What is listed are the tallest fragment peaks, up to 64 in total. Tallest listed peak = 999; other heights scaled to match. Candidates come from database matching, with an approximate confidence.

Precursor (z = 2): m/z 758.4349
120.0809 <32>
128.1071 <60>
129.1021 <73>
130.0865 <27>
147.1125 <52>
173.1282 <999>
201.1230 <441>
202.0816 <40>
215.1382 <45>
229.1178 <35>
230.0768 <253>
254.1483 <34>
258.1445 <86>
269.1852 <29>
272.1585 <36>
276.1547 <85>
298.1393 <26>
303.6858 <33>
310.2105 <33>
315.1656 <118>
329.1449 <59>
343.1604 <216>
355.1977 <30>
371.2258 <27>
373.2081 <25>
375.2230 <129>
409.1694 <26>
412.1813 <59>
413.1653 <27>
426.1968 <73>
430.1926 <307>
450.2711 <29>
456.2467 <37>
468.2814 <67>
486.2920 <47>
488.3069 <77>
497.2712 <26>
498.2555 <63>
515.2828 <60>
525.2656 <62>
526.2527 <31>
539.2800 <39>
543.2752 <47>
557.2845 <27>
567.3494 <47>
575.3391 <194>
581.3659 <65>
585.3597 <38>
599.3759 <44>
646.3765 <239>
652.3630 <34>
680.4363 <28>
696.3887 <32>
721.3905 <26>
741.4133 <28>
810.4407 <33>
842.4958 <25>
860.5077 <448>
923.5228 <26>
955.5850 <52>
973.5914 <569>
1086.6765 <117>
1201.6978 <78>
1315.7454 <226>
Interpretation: TVNDILTLASLVEK
Chance of being right: 0.99
PTMs: none
Formula: C67H118N16O23
Monoisotopic mass: 1514.8556 Da
Intensity explained: 85%
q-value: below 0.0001
Species: Streptococcus mutans
Peak identities:
  129.1021 y1-H2O
  130.0865 y1-NH3
  147.1125 y1
  173.1282 a2
  201.1230 b2
  202.0816 internal-ND-CO
  215.1382 internal-LT
  229.1178 internal-DI
  230.0768 internal-ND
  254.1483 internal-LAS-H2O
  258.1445 y2-H2O
  272.1585 internal-LAS
  276.1547 y2
  298.1393 b3-NH3
  315.1656 b3
  329.1449 internal-VND
  343.1604 internal-NDI
  371.2258 y7-H2O 2+
  373.2081 internal-TLAS
  375.2230 y3
  412.1813 b4-H2O
  413.1653 b4-NH3
  430.1926 b4
  456.2467 internal-NDIL
  488.3069 y4
  515.2828 a5
  525.2656 b5-H2O
  526.2527 b5-NH3
  543.2752 b5
  575.3391 y5
  646.3765 y6
  842.4958 y8-H2O
  860.5077 y8
  923.5228 b9-H2O
  955.5850 y9-H2O
  973.5914 y9
  1086.6765 y10
  1201.6978 y11
  1315.7454 y12

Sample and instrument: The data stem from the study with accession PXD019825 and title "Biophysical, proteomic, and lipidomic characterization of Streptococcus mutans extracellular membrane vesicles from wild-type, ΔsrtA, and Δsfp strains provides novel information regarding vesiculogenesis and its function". This sample is of Streptococcus mutans serotype C origin. Experimental condition: material: cytoplasmic membrane; medium: Terleckyj defined medium; genotype: wild type. Protease: trypsin. Analysis was carried out on Q Exactive HF.